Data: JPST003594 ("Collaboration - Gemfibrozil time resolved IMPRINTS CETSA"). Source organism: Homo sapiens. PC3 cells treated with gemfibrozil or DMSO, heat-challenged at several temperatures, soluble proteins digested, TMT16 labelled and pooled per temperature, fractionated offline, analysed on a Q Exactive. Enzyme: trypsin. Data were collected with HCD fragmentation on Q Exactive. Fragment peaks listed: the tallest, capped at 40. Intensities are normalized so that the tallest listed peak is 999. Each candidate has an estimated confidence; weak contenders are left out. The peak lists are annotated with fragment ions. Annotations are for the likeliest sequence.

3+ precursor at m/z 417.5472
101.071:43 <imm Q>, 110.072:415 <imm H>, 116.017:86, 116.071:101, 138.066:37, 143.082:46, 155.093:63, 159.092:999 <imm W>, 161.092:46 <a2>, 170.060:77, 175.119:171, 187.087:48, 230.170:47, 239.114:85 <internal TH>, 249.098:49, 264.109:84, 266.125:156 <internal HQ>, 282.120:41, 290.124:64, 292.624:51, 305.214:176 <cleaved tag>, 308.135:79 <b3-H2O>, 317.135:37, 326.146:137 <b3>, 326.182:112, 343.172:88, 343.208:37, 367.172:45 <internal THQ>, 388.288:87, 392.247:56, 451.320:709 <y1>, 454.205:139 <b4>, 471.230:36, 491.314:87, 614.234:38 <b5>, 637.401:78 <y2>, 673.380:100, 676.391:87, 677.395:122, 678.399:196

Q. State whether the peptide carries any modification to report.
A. Yes, record carbamidomethylation on C5 and a TMTpro tag on K7.

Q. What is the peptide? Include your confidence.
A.
* STHQC[Carbamidomethyl]WK[TMTpro] - 95%

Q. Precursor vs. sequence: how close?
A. The m/z calculates to 417.5472, so the error is 0.0 ppm.

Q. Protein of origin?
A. Inorganic pyrophosphatase 2, mitochondrial (PPA2, Q9H2U2), residues 270 to 276.